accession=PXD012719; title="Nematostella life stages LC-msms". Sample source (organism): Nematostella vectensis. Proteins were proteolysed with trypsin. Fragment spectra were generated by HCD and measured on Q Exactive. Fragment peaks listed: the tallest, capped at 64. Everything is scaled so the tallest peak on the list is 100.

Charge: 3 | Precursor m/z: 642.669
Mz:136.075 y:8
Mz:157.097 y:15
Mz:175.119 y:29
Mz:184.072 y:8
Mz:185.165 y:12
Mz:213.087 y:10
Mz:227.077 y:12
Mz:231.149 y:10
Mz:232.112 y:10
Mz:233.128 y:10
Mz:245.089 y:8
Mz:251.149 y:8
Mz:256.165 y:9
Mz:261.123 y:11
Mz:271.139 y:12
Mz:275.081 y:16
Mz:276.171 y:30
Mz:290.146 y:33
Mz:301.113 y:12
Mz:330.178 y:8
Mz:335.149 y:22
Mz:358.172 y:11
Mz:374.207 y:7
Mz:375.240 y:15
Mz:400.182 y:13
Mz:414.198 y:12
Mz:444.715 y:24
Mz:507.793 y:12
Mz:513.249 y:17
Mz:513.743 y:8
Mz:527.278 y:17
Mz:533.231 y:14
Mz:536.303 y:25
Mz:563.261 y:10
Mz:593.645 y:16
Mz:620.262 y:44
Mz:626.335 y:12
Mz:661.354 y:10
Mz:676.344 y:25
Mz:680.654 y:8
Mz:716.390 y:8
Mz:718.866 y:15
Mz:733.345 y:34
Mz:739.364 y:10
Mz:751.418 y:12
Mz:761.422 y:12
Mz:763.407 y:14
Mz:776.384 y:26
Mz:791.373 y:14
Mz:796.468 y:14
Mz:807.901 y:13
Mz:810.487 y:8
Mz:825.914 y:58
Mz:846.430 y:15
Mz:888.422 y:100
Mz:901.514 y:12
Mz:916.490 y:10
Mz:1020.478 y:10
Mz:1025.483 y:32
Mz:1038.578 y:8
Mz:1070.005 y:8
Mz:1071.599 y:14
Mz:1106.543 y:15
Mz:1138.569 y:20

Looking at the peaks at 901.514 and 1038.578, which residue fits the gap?
Here the gap is 137.064, a match for histidine (H) with its residue mass of 137.059.

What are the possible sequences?
FKVDNAILHPDIVEC(cam)R, probability 0.99

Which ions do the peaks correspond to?
175.119 y1 | 213.087 internal-PD | 251.149 internal-LH | 276.171 b2 | 301.113 internal-DNA | 335.149 y2 | 375.240 b3 | 400.182 internal-VDNA | 414.198 internal-DNAI | 444.715 y7²⁺ | 513.249 y8²⁺ | 563.261 y4 | 593.645 y15³⁺ | 626.335 y10²⁺ | 676.344 y5 | 718.866 y12²⁺ | 776.384 y13²⁺ | 791.373 y6 | 825.914 y14²⁺ | 888.422 y7 | 901.514 b8 | 1025.483 y8 | 1038.578 b9 | 1138.569 y9
Probably mixed in: GVNC(cam)VDYFHGGEKPYLISGADDR, 4+, precursor 643.05. Ions: 157.097 b2 | 271.139 b3 | 290.146 y2 | 533.231 y5 | 620.262 y6 | 733.345 y7 | 846.430 y8 | 1106.543 y10